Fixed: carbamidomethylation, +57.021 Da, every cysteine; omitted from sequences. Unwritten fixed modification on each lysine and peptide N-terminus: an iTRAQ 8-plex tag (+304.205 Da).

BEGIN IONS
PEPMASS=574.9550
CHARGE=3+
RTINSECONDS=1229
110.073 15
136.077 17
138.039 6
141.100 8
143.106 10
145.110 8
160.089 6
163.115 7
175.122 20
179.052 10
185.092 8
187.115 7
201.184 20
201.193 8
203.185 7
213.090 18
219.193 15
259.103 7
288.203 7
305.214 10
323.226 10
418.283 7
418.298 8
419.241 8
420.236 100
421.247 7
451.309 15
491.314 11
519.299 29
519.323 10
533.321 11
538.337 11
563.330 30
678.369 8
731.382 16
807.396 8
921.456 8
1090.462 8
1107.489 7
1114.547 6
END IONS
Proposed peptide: DVPDANEDFQLR (confident, 99%)
Formula: C67[13C]7H115N20[15N]O26
Monoisotopic mass: 1721.8527 Da
Backbone bonds with an ion: 10 of 11
Measured neutral mass: 1721.843 Da
Residues whose order the peaks leave open: F9-Q10
Fragment annotation: y1 = 175.122; y2 = 288.203; y4 = 563.330; y5 = 678.369; y6 = 807.396; y7 = 921.456; y9 = 1107.489; b1 = 420.236; b2 = 519.299; b4 = 731.382; y9-NH3 = 1090.462; a2 = 491.314; tag ion = 305.214

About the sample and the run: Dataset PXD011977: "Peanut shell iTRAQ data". This one is from Arachis hypogaea. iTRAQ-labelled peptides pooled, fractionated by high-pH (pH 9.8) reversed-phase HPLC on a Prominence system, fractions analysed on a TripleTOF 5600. Sample conditions: run type: fraction series; material: shell; extract: high-pH reversed-phase peptide fraction; itraq channels: mixed treatment conditions. Digestion: trypsin. The spectra were recorded on TripleTOF 5600.